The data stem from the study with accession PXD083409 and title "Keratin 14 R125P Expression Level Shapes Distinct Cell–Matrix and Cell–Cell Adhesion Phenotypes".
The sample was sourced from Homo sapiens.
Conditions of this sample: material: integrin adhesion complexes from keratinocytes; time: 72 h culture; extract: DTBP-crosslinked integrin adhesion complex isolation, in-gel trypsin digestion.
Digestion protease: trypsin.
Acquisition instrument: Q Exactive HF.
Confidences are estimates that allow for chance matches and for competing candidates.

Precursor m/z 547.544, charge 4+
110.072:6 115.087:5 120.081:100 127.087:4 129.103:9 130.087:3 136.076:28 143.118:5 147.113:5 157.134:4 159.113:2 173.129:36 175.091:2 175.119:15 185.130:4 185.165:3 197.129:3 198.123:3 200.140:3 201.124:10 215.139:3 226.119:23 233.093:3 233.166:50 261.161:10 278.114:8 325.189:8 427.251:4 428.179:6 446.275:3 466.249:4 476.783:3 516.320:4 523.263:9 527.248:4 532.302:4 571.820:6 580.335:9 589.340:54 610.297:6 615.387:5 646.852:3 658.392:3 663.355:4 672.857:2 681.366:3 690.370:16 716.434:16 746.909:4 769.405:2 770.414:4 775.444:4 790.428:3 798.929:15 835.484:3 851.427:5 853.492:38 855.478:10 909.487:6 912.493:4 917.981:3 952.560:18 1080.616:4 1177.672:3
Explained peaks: 175.119 = y1 +R; 523.263 = y5; 610.297 = y6 +S; 770.414 = y15 2+; 798.929 = y16 2+ +G; 855.478 = y17 2+ +L; 912.493 = y18 2+ +N; 201.124 = b2 +SL; 173.129 = a2; 120.081 = immonium F; 136.076 = immonium Y
Peptide call: SLYNLGGSKRISISTSGGSFR [90%]
Modified residues: none | Formula: C94H155N29O31 | Calculated monoisotopic mass: 2186.1444 Da | Intensity explained: 36% | Precursor neutral mass: 2186.147 Da | Residues whose order the peaks leave open: S1-L2, G7-T15, G17-F20